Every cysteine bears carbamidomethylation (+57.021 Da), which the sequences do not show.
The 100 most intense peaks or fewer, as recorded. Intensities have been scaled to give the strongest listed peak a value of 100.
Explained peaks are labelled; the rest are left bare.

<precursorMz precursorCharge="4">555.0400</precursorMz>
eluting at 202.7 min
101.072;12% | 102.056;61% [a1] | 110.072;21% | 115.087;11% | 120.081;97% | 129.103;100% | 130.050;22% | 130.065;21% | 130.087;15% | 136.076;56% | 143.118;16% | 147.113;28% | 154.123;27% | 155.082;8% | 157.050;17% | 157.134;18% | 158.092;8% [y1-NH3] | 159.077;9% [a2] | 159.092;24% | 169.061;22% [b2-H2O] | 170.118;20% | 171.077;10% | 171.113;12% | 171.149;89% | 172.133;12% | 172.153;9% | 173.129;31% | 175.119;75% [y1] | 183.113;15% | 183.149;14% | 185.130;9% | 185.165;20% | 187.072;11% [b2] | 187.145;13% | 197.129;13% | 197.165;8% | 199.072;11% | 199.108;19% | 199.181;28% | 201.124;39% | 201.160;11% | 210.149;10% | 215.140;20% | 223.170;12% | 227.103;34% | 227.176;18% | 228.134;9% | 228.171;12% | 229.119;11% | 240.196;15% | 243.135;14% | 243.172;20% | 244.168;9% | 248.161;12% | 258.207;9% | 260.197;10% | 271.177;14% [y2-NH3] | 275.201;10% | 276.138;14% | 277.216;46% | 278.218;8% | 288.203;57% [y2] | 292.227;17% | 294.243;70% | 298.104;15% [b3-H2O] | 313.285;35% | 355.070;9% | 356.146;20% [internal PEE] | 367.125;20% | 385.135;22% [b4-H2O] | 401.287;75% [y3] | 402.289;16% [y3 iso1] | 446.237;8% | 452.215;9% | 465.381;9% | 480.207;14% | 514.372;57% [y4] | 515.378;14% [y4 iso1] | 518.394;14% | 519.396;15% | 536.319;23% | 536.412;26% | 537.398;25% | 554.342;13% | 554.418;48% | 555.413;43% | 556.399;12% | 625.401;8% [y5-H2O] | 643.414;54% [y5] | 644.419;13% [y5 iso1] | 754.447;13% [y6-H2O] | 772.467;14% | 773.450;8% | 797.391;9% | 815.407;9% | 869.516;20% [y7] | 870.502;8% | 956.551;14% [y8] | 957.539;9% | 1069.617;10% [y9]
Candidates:
1) EGESLEDLM[+15.9949]KLSPEELLLR, probability 99%
PTMs: oxidation on M9
Formula: C95H161N23O35S
Monoisotopic mass: 2216.1246 Da
Matched intensity: 27%
Bond coverage: 9 of 18
Source protein: Plastin-2 (LCP1, P13796)
Residues: 254-272

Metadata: Biological source: Homo sapiens. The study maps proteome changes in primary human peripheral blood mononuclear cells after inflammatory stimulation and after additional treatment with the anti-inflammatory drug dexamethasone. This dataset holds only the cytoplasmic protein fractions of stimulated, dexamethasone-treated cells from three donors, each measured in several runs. Recorded for this sample: material: peripheral blood mononuclear cells; treatment: inflammatory stimulation plus dexamethasone; extract: cytoplasmic proteins. Cleavage enzyme: trypsin. Fragmentation | HCD.